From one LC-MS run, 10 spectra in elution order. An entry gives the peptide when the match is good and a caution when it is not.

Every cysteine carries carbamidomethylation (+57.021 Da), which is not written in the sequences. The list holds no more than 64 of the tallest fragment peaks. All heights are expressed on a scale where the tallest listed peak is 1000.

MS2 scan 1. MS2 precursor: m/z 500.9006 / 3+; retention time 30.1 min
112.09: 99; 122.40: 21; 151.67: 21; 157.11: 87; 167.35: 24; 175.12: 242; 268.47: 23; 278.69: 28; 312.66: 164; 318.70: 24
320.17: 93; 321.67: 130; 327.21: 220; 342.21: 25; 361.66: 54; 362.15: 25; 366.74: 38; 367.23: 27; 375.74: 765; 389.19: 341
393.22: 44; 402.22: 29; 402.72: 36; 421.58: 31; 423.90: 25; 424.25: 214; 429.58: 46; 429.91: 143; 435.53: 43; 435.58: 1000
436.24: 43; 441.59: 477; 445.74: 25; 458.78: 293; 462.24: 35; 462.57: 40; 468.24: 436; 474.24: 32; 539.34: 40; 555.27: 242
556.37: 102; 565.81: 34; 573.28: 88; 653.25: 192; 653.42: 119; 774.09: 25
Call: no reliable match

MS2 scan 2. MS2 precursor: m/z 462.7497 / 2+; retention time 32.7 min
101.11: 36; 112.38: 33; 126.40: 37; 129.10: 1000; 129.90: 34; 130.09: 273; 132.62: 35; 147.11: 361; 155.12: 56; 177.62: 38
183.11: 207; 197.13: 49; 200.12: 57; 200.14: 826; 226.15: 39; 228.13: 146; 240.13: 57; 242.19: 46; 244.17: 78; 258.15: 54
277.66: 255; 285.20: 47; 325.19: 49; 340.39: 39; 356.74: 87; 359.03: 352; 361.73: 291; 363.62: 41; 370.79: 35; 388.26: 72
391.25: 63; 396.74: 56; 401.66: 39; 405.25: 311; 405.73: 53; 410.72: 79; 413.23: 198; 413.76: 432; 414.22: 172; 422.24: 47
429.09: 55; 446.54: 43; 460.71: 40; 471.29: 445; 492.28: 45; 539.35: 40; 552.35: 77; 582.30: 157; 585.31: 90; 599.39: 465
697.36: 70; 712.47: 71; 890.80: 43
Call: KLYEM[+15.9949]PK
Probability correct: 35%
Ion assignments:
101.11: 36 (a(1)); 112.38: 33 (n/a); 126.40: 37 (n/a); 129.10: 1000 (y(1)-H2O); 129.90: 34 (n/a); 130.09: 273 (y(1)-NH3); 132.62: 35 (n/a); 147.11: 361 (y(1)); 155.12: 56 (n/a); 177.62: 38 (n/a)
183.11: 207 (n/a); 197.13: 49 (n/a); 200.12: 57 (n/a); 200.14: 826 (n/a); 226.15: 39 (y(2)-H2O); 228.13: 146 (n/a); 240.13: 57 (n/a); 242.19: 46 (b(2)); 244.17: 78 (y(2)); 258.15: 54 (n/a)
277.66: 255 (n/a); 285.20: 47 (n/a); 325.19: 49 (n/a); 340.39: 39 (n/a); 356.74: 87 (n/a); 359.03: 352 (n/a); 361.73: 291 (n/a); 363.62: 41 (n/a); 370.79: 35 (n/a); 388.26: 72 (n/a)
391.25: 63 (n/a); 396.74: 56 (n/a); 401.66: 39 (n/a); 405.25: 311 (b(3)); 405.73: 53 (n/a); 410.72: 79 (n/a); 413.23: 198 (n/a); 413.76: 432 (n/a); 414.22: 172 (n/a); 422.24: 47 (n/a)
429.09: 55 (n/a); 446.54: 43 (n/a); 460.71: 40 (n/a); 471.29: 445 (n/a); 492.28: 45 (n/a); 539.35: 40 (n/a); 552.35: 77 (n/a); 582.30: 157 (n/a); 585.31: 90 (n/a); 599.39: 465 (n/a)
697.36: 70 (n/a); 712.47: 71 (n/a); 890.80: 43 (n/a)

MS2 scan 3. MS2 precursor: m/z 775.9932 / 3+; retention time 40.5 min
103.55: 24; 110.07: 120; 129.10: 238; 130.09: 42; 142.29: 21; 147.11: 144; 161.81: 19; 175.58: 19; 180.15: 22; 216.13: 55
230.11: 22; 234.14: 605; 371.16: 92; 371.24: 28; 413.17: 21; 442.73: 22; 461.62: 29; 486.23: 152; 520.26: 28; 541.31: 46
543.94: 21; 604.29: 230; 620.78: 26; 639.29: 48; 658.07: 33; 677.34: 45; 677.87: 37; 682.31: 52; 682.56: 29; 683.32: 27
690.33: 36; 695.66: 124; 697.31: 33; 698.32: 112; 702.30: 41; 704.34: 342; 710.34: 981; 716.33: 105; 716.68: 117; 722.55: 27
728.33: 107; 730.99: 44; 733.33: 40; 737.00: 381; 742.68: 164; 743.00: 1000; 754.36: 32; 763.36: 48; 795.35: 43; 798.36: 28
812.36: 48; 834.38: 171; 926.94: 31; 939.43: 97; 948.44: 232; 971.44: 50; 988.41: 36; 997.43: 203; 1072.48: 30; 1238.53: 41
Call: unknown

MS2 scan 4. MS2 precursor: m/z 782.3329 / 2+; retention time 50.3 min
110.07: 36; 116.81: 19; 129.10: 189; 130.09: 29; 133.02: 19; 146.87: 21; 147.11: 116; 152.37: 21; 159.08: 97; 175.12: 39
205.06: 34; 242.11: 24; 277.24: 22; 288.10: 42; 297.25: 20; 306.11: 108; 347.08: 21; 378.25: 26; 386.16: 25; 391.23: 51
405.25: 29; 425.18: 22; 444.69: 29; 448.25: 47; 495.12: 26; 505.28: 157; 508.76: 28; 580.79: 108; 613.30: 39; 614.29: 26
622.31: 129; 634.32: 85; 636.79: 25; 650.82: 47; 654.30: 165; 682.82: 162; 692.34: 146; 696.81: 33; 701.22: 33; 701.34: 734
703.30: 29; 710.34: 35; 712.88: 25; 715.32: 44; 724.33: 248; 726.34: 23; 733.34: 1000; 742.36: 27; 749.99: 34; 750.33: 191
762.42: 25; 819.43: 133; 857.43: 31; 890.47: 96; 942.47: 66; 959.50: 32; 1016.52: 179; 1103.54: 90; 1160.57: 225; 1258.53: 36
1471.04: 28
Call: TGM[+15.9949]GSGS[+79.9663]AGKEGGPFK
Probability correct: 95%
Modifications: oxidation on M3 and phosphorylation on S7
Stretches of unproven order: T1-G2, G4-S7, P14-F15
Ion assignments:
110.07: 36 (n/a); 116.81: 19 (n/a); 129.10: 189 (y(1)-H2O); 130.09: 29 (y(1)-NH3); 133.02: 19 (n/a); 146.87: 21 (n/a); 147.11: 116 (y(1)); 152.37: 21 (n/a); 159.08: 97 (b(2)); 175.12: 39 (n/a)
205.06: 34 (internal GM[+15.9949]); 242.11: 24 (b(3)-CH4SO); 277.24: 22 (n/a); 288.10: 42 (b(3)-H2O); 297.25: 20 (n/a); 306.11: 108 (b(3)); 347.08: 21 (n/a); 378.25: 26 (n/a); 386.16: 25 (n/a); 391.23: 51 (y(3))
405.25: 29 (n/a); 425.18: 22 (n/a); 444.69: 29 (n/a); 448.25: 47 (y(4)); 495.12: 26 (n/a); 505.28: 157 (y(5)); 508.76: 28 (y(11)-H3PO4++); 580.79: 108 (y(13)-H3PO4++); 613.30: 39 (n/a); 614.29: 26 (n/a)
622.31: 129 (n/a); 634.32: 85 (y(6)); 636.79: 25 (n/a); 650.82: 47 (n/a); 654.30: 165 (y(14)-H3PO4++); 682.82: 162 (y(15)-H3PO4++); 692.34: 146 (n/a); 696.81: 33 (n/a); 701.22: 33 (n/a); 701.34: 734 (n/a)
703.30: 29 (y(14)++); 710.34: 35 (n/a); 712.88: 25 (n/a); 715.32: 44 (n/a); 724.33: 248 (n/a); 726.34: 23 (n/a); 733.34: 1000 (p-H3PO4++); 742.36: 27 (n/a); 749.99: 34 (n/a); 750.33: 191 (p-CH4SO++)
762.42: 25 (y(7)); 819.43: 133 (y(8)); 857.43: 31 (n/a); 890.47: 96 (y(9)); 942.47: 66 (n/a); 959.50: 32 (y(10)-H3PO4); 1016.52: 179 (y(11)-H3PO4); 1103.54: 90 (y(12)-H3PO4); 1160.57: 225 (y(13)-H3PO4); 1258.53: 36 (y(13))
1471.04: 28 (n/a)

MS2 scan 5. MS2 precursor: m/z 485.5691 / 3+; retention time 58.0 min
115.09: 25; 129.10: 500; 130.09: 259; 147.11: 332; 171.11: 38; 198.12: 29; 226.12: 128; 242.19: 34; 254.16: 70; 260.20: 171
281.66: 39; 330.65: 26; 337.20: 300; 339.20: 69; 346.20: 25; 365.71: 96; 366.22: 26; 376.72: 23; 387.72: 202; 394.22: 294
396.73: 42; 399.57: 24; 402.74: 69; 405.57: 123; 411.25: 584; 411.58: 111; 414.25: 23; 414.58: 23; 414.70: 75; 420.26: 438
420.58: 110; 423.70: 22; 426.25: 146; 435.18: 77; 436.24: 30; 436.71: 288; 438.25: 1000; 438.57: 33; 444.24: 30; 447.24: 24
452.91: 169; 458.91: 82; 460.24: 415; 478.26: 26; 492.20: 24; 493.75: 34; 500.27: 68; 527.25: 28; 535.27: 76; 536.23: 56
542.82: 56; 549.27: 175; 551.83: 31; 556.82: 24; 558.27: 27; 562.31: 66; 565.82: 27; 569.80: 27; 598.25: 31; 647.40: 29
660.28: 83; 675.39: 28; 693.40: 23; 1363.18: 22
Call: T[+79.9663]PRTPRT[+79.9663]PQLK
Probability correct: 95%
Modifications: phosphorylation on T1 and phosphorylation on T7
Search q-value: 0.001
Stretches of unproven order: T1-R3, P5-Q9
Ion assignments:
115.09: 25 (n/a); 129.10: 500 (y(1)-H2O); 130.09: 259 (y(1)-NH3); 147.11: 332 (y(1)); 171.11: 38 (n/a); 198.12: 29 (internal PQ-CO); 226.12: 128 (internal PQ); 242.19: 34 (y(2)-H2O); 254.16: 70 (internal PR); 260.20: 171 (y(2))
281.66: 39 (n/a); 330.65: 26 (n/a); 337.20: 300 (b(3)-H3PO4); 339.20: 69 (internal PQL); 346.20: 25 (b(6)-H3PO4++); 365.71: 96 (n/a); 366.22: 26 (n/a); 376.72: 23 (n/a); 387.72: 202 (n/a); 394.22: 294 (n/a)
396.73: 42 (n/a); 399.57: 24 (n/a); 402.74: 69 (n/a); 405.57: 123 (n/a); 411.25: 584 (y(7)-H3PO4++); 411.58: 111 (n/a); 414.25: 23 (n/a); 414.58: 23 (n/a); 414.70: 75 (n/a); 420.26: 438 (n/a)
420.58: 110 (n/a); 423.70: 22 (n/a); 426.25: 146 (n/a); 435.18: 77 (b(3)); 436.24: 30 (n/a); 436.71: 288 (b(7)-H3PO4++); 438.25: 1000 (b(4)-H3PO4); 438.57: 33 (n/a); 444.24: 30 (n/a); 447.24: 24 (n/a)
452.91: 169 (p-H3PO4+++); 458.91: 82 (n/a); 460.24: 415 (y(7)++); 478.26: 26 (n/a); 492.20: 24 (n/a); 493.75: 34 (n/a); 500.27: 68 (n/a); 527.25: 28 (n/a); 535.27: 76 (n/a); 536.23: 56 (b(4))
542.82: 56 (n/a); 549.27: 175 (b(9)-H3PO4++); 551.83: 31 (n/a); 556.82: 24 (n/a); 558.27: 27 (n/a); 562.31: 66 (n/a); 565.82: 27 (n/a); 569.80: 27 (n/a); 598.25: 31 (b(9)++); 647.40: 29 (n/a)
660.28: 83 (n/a); 675.39: 28 (n/a); 693.40: 23 (n/a); 1363.18: 22 (n/a)

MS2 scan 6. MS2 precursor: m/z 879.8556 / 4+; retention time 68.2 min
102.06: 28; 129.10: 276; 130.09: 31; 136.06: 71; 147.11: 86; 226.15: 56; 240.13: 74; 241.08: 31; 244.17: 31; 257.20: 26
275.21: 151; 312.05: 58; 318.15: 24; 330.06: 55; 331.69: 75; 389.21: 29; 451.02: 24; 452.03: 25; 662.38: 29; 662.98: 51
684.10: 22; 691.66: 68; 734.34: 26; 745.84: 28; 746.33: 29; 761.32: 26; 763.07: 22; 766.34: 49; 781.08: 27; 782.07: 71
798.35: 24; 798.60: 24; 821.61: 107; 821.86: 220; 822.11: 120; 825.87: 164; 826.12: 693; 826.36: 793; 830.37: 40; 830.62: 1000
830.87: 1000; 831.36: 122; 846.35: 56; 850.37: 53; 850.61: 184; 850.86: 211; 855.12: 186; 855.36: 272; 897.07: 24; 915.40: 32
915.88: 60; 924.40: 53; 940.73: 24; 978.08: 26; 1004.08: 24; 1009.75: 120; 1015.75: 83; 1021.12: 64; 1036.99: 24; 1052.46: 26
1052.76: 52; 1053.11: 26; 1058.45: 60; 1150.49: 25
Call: unidentified

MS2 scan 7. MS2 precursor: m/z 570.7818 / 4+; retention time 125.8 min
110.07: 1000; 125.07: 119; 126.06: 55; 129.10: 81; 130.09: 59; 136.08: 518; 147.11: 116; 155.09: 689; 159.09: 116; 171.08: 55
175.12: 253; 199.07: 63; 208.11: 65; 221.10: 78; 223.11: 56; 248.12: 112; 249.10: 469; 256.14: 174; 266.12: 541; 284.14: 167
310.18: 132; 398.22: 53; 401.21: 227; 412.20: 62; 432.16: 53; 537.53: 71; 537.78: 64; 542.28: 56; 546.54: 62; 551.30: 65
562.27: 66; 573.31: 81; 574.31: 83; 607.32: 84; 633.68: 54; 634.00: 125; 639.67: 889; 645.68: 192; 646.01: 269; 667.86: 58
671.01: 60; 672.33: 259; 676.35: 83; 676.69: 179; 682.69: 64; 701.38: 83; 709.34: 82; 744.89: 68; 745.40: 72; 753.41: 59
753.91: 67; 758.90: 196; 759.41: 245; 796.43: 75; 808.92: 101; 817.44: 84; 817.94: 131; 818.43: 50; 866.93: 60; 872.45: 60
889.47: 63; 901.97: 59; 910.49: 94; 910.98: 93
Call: HQPWQS[+79.9663]PERPLSRLSPER
Probability correct: 75%
Other candidates: HQPWQSPERPLSRLS[+79.9663]PER (confidence 10%)
The peaks do not settle the modification site.
Ion assignments, taking the likeliest candidate:
110.07: 1000 (imm(H)); 125.07: 119 (n/a); 126.06: 55 (n/a); 129.10: 81 (n/a); 130.09: 59 (n/a); 136.08: 518 (n/a); 147.11: 116 (n/a); 155.09: 689 (n/a); 159.09: 116 (imm(W)); 171.08: 55 (n/a)
175.12: 253 (y(1)); 199.07: 63 (n/a); 208.11: 65 (n/a); 221.10: 78 (n/a); 223.11: 56 (n/a); 248.12: 112 (b(2)-H2O); 249.10: 469 (b(2)-NH3); 256.14: 174 (n/a); 266.12: 541 (b(2)); 284.14: 167 (n/a)
310.18: 132 (n/a); 398.22: 53 (n/a); 401.21: 227 (y(3)); 412.20: 62 (internal QPW); 432.16: 53 (n/a); 537.53: 71 (n/a); 537.78: 64 (n/a); 542.28: 56 (n/a); 546.54: 62 (n/a); 551.30: 65 (n/a)
562.27: 66 (n/a); 573.31: 81 (n/a); 574.31: 83 (n/a); 607.32: 84 (n/a); 633.68: 54 (n/a); 634.00: 125 (n/a); 639.67: 889 (n/a); 645.68: 192 (n/a); 646.01: 269 (n/a); 667.86: 58 (n/a)
671.01: 60 (n/a); 672.33: 259 (y(16)+++); 676.35: 83 (n/a); 676.69: 179 (n/a); 682.69: 64 (n/a); 701.38: 83 (n/a); 709.34: 82 (n/a); 744.89: 68 (n/a); 745.40: 72 (n/a); 753.41: 59 (y(13)-H3PO4++)
753.91: 67 (y(13)-H3PO4++ iso1); 758.90: 196 (n/a); 759.41: 245 (n/a); 796.43: 75 (n/a); 808.92: 101 (n/a); 817.44: 84 (y(14)-H3PO4++); 817.94: 131 (y(14)-H3PO4++ iso1); 818.43: 50 (n/a); 866.93: 60 (n/a); 872.45: 60 (n/a)
889.47: 63 (n/a); 901.97: 59 (n/a); 910.49: 94 (y(15)-H3PO4++); 910.98: 93 (n/a)

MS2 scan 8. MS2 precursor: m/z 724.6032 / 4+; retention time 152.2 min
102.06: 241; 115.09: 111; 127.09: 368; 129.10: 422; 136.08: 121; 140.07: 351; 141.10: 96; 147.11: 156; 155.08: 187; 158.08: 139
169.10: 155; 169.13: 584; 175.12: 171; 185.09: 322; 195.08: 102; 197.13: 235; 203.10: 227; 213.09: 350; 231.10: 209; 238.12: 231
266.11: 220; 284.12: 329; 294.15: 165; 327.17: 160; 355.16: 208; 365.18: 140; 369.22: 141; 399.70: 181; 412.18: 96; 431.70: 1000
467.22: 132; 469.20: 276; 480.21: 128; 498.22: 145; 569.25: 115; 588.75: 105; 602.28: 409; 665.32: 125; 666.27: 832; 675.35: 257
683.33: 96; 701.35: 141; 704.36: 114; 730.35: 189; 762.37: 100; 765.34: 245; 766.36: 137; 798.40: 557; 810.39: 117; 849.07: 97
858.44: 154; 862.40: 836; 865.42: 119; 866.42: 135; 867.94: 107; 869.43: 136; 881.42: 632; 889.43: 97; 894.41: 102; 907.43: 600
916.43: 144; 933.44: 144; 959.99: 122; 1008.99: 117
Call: ETAAGGLTLKEERS[+79.9663]PQTLAPVGEDAM[+15.9949]K
Probability correct: 75%
Other candidates: ETAAGGLTLKEERSPQT[+79.9663]LAPVGEDAM[+15.9949]K (confidence 10%); ETAAGGLT[+79.9663]LKEERSPQTLAPVGEDAM[+15.9949]K (confidence 5%)
The peaks do not settle the modification site.
Ion assignments, taking the likeliest candidate:
102.06: 241 (a(1)); 115.09: 111 (n/a); 127.09: 368 (n/a); 129.10: 422 (y(1)-H2O); 136.08: 121 (n/a); 140.07: 351 (n/a); 141.10: 96 (internal AP-CO); 147.11: 156 (y(1)); 155.08: 187 (n/a); 158.08: 139 (n/a)
169.10: 155 (internal AP); 169.13: 584 (internal PV-CO); 175.12: 171 (n/a); 185.09: 322 (n/a); 195.08: 102 (n/a); 197.13: 235 (internal PV); 203.10: 227 (a(2)); 213.09: 350 (b(2)-H2O); 231.10: 209 (b(2)); 238.12: 231 (n/a)
266.11: 220 (n/a); 284.12: 329 (b(3)-H2O); 294.15: 165 (y(2)); 327.17: 160 (internal PQT); 355.16: 208 (b(4)-H2O); 365.18: 140 (y(3)); 369.22: 141 (n/a); 399.70: 181 (y(8)-CH4SO++); 412.18: 96 (b(5)-H2O); 431.70: 1000 (y(8)++)
467.22: 132 (y(9)++); 469.20: 276 (b(6)-H2O); 480.21: 128 (y(4)); 498.22: 145 (internal PVGED); 569.25: 115 (internal PVGEDA); 588.75: 105 (n/a); 602.28: 409 (y(6)-CH4SO); 665.32: 125 (n/a); 666.27: 832 (y(6)); 675.35: 257 (n/a)
683.33: 96 (b(8)-H2O); 701.35: 141 (b(8)); 704.36: 114 (n/a); 730.35: 189 (n/a); 762.37: 100 (n/a); 765.34: 245 (y(7)); 766.36: 137 (n/a); 798.40: 557 (y(8)-CH4SO); 810.39: 117 (n/a); 849.07: 97 (n/a)
858.44: 154 (n/a); 862.40: 836 (y(8)); 865.42: 119 (y(24)+++); 866.42: 135 (n/a); 867.94: 107 (n/a); 869.43: 136 (y(9)-CH4SO); 881.42: 632 (n/a); 889.43: 97 (n/a); 894.41: 102 (n/a); 907.43: 600 (n/a)
916.43: 144 (b(17)-H2O++); 933.44: 144 (y(9)); 959.99: 122 (n/a); 1008.99: 117 (b(19)-NH3++)

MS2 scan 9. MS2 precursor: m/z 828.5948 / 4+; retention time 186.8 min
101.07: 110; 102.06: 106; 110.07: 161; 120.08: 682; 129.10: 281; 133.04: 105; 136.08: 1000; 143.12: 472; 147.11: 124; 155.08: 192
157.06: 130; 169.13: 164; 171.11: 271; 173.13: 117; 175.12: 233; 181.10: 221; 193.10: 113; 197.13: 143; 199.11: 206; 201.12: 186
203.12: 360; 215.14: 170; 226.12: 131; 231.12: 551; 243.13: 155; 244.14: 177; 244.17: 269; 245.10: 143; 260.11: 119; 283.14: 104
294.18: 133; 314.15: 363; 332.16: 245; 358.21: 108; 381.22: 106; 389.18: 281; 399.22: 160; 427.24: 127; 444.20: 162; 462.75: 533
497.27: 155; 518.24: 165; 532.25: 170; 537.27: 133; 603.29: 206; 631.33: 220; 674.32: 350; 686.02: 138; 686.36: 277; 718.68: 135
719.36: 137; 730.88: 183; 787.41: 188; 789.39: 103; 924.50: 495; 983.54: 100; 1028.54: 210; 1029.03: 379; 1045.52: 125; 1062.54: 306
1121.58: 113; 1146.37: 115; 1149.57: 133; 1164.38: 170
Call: RSS[+79.9663]MSSCGSSGYFSSSPTLSSS[+79.9663]PPVLCNPK
Probability correct: 20%
Other candidates: RS[+79.9663]SMSSCGSSGYFSSSPTLSSS[+79.9663]PPVLCNPK (confidence 5%); RSS[+79.9663]MSSCGSSGYFSSS[+79.9663]PTLSSSPPVLCNPK (confidence 5%)
The peaks do not settle the modification site.
Ion assignments, taking the likeliest candidate:
101.07: 110 (n/a); 102.06: 106 (n/a); 110.07: 161 (n/a); 120.08: 682 (imm(F)); 129.10: 281 (y(1)-H2O); 133.04: 105 (imm(C(cam))); 136.08: 1000 (imm(Y)); 143.12: 472 (n/a); 147.11: 124 (y(1)); 155.08: 192 (n/a)
157.06: 130 (n/a); 169.13: 164 (n/a); 171.11: 271 (n/a); 173.13: 117 (n/a); 175.12: 233 (n/a); 181.10: 221 (n/a); 193.10: 113 (n/a); 197.13: 143 (n/a); 199.11: 206 (n/a); 201.12: 186 (n/a)
203.12: 360 (n/a); 215.14: 170 (n/a); 226.12: 131 (n/a); 231.12: 551 (n/a); 243.13: 155 (n/a); 244.14: 177 (b(2)); 244.17: 269 (y(2)); 245.10: 143 (n/a); 260.11: 119 (n/a); 283.14: 104 (n/a)
294.18: 133 (internal PPV); 314.15: 363 (n/a); 332.16: 245 (n/a); 358.21: 108 (y(3)); 381.22: 106 (n/a); 389.18: 281 (n/a); 399.22: 160 (internal SPTL); 427.24: 127 (n/a); 444.20: 162 (b(4)-H3PO4); 462.75: 533 (y(8)++)
497.27: 155 (y(9)-H3PO4++); 518.24: 165 (y(4)); 532.25: 170 (n/a); 537.27: 133 (n/a); 603.29: 206 (n/a); 631.33: 220 (y(5)); 674.32: 350 (n/a); 686.02: 138 (n/a); 686.36: 277 (n/a); 718.68: 135 (n/a)
719.36: 137 (n/a); 730.88: 183 (n/a); 787.41: 188 (n/a); 789.39: 103 (n/a); 924.50: 495 (y(8)); 983.54: 100 (n/a); 1028.54: 210 (n/a); 1029.03: 379 (n/a); 1045.52: 125 (n/a); 1062.54: 306 (n/a)
1121.58: 113 (n/a); 1146.37: 115 (b(11)-H2O); 1149.57: 133 (n/a); 1164.38: 170 (b(11))

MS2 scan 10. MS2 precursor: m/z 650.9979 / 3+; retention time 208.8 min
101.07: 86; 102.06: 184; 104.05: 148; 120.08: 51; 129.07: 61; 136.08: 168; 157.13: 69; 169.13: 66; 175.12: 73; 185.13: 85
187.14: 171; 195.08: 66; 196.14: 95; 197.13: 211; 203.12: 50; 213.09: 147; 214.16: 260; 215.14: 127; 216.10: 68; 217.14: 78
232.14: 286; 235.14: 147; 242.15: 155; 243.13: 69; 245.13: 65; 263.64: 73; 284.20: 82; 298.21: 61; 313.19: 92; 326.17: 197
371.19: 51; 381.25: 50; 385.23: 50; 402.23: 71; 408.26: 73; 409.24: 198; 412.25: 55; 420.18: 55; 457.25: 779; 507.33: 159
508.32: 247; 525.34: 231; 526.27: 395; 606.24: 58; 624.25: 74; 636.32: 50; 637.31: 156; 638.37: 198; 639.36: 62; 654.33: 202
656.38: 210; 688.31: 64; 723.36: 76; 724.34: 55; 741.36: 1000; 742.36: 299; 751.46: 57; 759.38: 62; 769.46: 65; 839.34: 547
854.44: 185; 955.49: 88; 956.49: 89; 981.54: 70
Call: TTTWERPQPLPPGWER
Probability correct: 45%
Ion assignments:
101.07: 86 (imm(Q)); 102.06: 184 (imm(E)); 104.05: 148 (n/a); 120.08: 51 (n/a); 129.07: 61 (n/a); 136.08: 168 (n/a); 157.13: 69 (n/a); 169.13: 66 (n/a); 175.12: 73 (y(1)); 185.13: 85 (n/a)
187.14: 171 (n/a); 195.08: 66 (n/a); 196.14: 95 (n/a); 197.13: 211 (n/a); 203.12: 50 (n/a); 213.09: 147 (n/a); 214.16: 260 (n/a); 215.14: 127 (n/a); 216.10: 68 (n/a); 217.14: 78 (n/a)
232.14: 286 (n/a); 235.14: 147 (n/a); 242.15: 155 (n/a); 243.13: 69 (n/a); 245.13: 65 (n/a); 263.64: 73 (n/a); 284.20: 82 (n/a); 298.21: 61 (n/a); 313.19: 92 (n/a); 326.17: 197 (n/a)
371.19: 51 (y(6)++); 381.25: 50 (n/a); 385.23: 50 (n/a); 402.23: 71 (n/a); 408.26: 73 (n/a); 409.24: 198 (n/a); 412.25: 55 (n/a); 420.18: 55 (n/a); 457.25: 779 (n/a); 507.33: 159 (n/a)
508.32: 247 (n/a); 525.34: 231 (n/a); 526.27: 395 (n/a); 606.24: 58 (n/a); 624.25: 74 (n/a); 636.32: 50 (n/a); 637.31: 156 (n/a); 638.37: 198 (n/a); 639.36: 62 (n/a); 654.33: 202 (b(11)++)
656.38: 210 (n/a); 688.31: 64 (n/a); 723.36: 76 (y(6)-H2O); 724.34: 55 (y(6)-NH3); 741.36: 1000 (y(6)); 742.36: 299 (n/a); 751.46: 57 (n/a); 759.38: 62 (n/a); 769.46: 65 (n/a); 839.34: 547 (n/a)
854.44: 185 (y(7)); 955.49: 88 (n/a); 956.49: 89 (n/a); 981.54: 70 (n/a)

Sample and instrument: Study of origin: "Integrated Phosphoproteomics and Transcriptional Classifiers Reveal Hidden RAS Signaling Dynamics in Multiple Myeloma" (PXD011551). The specimen is from Homo sapiens. The sample: health: multiple myeloma; strain: MM.1S; extract: phosphopeptide enrichment (Fe3+-IMAC). Proteins were subjected to digestion with trypsin. Fragment spectra were generated by HCD and measured on Q Exactive Plus.